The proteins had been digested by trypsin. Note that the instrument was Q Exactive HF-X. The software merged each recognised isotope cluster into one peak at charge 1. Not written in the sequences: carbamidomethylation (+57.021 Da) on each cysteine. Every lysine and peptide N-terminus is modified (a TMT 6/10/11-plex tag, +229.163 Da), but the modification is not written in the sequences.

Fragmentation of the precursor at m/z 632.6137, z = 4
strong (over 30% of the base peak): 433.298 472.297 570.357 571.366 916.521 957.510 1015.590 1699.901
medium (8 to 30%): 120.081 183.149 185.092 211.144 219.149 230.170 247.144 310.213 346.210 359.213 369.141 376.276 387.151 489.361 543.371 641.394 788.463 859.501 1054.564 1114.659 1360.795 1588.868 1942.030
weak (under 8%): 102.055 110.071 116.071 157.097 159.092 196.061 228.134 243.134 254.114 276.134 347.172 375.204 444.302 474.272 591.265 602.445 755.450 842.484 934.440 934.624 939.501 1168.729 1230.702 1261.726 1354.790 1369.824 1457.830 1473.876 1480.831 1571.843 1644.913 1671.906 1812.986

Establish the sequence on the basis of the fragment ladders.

The uncharged mass of the precursor at m/z 632.6137 (4+) is 2526.426 Da.

Starting from water plus a proton (19.018), the y series reads from the C-terminus:
y1 376.276: +357.258 = K(+229.16)
y2 433.298: +57.022 = G
y3 570.357: +137.059 = H
y4 641.394: +71.037 = A
y5 788.463: +147.069 = F
y6 859.501: +71.038 = A
y7 916.521: +57.020 = G
y8 1015.590: +99.069 = V
y9 1114.659: +99.069 = V
y10 1261.726: +147.067 = F
y11 1360.795: +99.069 = V
y12 1473.876: +113.081 = L/I
MH+ - last y ion: 1053.56 = a stretch of undetermined residues

Stepping through the b ions from the N-terminus, beginning from a proton (1.007):
b1 359.213: +358.206 = E with the terminal +229.16
b2 472.297: +113.084 = L/I
b3 571.366: +99.069 = V
b5 755.450: +184.084 = a gap that could be P + S
b6 842.484: +87.034 = S
b7 957.510: +115.026 = D
b8 1054.564: +97.054 = P

What the steps support is ELV[gap 184.084]SDPLVFVVGAFAHGK; they leave the rest open. Each L may be isoleucine.

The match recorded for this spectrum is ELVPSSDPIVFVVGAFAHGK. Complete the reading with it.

Gap 184.084 -> PS (184.085)
Total: 2526.425 Da calculated, 2526.426 Da from the precursor.

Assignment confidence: 99%
Peak annotations: b3 = 571.366; y3 = 570.357; b2 = 472.297; y2 = 433.298; b7 = 957.510; y7 = 916.521; y8 = 1015.590; internal PI-CO = 183.149; y4 = 641.394; Imm-F = 120.081; y1 = 376.276; internal VF = 247.144; internal PSSD = 387.151; y5 = 788.463; internal PI = 211.144; y9 = 1114.659; b1 = 359.213; internal VF-CO = 219.149; y11 = 1360.795; intact tag = 230.170; y6 = 859.501; internal LVP = 310.213; b8 = 1054.564; a3 = 543.371; internal VFV = 346.210; internal PS = 185.092; Imm-H = 110.071; a2 = 444.302; b7-H2O = 939.501; internal VG = 157.097; b5 = 755.450; internal VGAF = 375.204; Imm-E = 102.055; internal GAF = 276.134; internal VGA = 228.134; y12 = 1473.876; b6 = 842.484; y10 = 1261.726; internal GAFA = 347.172